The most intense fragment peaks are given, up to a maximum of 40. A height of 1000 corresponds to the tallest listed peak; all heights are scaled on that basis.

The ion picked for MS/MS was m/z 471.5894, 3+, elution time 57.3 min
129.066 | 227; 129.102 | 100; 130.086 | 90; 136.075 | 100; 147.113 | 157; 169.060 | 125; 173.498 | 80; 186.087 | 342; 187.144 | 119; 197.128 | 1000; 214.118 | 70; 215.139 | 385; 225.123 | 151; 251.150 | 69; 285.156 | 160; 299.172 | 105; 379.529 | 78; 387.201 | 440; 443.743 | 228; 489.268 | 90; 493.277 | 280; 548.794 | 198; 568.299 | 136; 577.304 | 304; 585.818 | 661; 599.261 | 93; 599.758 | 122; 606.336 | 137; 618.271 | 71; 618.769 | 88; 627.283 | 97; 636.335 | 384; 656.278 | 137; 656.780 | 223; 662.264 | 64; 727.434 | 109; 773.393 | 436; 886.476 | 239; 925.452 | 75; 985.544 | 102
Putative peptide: EIGQVLHFENVK
Confidence: 99%
PTMs: none
Precursor error: +0.3 ppm
Share of listed intensity explained: 62%
Bonds covered: 7 of 11
Neutral mass: 1411.746 Da
Order not shown by the fragments: E1-I2, G3-Q4, E9-V11
Ions assigned:
* 129.102 = y1-H2O
* 130.086 = y1-NH3
* 147.113 = y1
* 186.087 = internal GQ
* 214.118 = internal NV
* 215.139 = a2
* 225.123 = b2-H2O
* 251.150 = internal LH
* 285.156 = internal GQV
* 299.172 = internal IGQ
* 387.201 = y6^2+
* 443.743 = y7^2+
* 489.268 = y4
* 493.277 = y8^2+
* 548.794 = y9-NH3^2+
* 577.304 = y10-NH3^2+
* 585.818 = y10^2+
* 636.335 = y5
* 773.393 = y6
* 886.476 = y7
* 985.544 = y8

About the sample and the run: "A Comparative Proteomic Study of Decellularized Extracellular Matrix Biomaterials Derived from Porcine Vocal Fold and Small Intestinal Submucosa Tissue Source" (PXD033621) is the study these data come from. Source organism: Sus scrofa. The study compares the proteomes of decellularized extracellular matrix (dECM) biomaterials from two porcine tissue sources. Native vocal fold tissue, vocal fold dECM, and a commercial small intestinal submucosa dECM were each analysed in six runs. Sample conditions: material: vocal fold; treatment: native (not decellularized). Peptides were generated by digestion with trypsin. Note that the instrument was Orbitrap Fusion.